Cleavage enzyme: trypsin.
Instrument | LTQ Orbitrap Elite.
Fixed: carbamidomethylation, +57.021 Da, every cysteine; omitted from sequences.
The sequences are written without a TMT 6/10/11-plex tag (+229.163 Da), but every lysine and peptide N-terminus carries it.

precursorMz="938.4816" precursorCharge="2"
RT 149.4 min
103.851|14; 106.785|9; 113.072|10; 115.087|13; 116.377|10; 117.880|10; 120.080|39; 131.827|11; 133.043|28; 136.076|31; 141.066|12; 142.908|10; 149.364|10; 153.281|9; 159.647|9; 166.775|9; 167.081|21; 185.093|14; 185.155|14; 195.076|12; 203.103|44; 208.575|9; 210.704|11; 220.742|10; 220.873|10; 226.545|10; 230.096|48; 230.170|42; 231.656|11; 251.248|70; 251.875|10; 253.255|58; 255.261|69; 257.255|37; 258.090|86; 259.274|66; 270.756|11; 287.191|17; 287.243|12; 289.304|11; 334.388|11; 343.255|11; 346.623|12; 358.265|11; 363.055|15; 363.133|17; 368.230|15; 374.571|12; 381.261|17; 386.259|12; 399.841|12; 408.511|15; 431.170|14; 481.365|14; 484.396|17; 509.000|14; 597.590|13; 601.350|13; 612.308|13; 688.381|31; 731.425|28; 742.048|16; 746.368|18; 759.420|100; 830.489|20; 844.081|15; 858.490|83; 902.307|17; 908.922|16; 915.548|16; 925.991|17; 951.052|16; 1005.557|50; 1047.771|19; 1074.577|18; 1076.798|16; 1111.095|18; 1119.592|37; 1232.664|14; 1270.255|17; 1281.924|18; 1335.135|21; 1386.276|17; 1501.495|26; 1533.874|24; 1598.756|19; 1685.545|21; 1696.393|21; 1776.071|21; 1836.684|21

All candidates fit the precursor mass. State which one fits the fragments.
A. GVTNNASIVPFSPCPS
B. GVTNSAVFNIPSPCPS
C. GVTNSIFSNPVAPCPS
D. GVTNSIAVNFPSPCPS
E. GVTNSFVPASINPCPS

The peptide is GVTNSAVFNIPSPCPS (B). Matches (b and y ions) = 5 for A, 10 for B, 6 for C, 7 for D and 6 for E.

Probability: 99%
Assigned peaks: 203.103 (y2+) | 363.133 (y3+) | 287.191 (b1+) | 386.259 (b2+) | 601.350 (b4+) | 688.381 (b5+) | 759.420 (b6+) | 858.490 (b7+) | 1005.557 (b8+) | 1119.592 (b9+) | 185.093 (y2-H2O+) | 358.265 (a2+) | 731.425 (a6+) | 830.489 (a7+) | 120.080 (imm F) | 133.043 (imm C(cam)) | 230.170 (whole tag)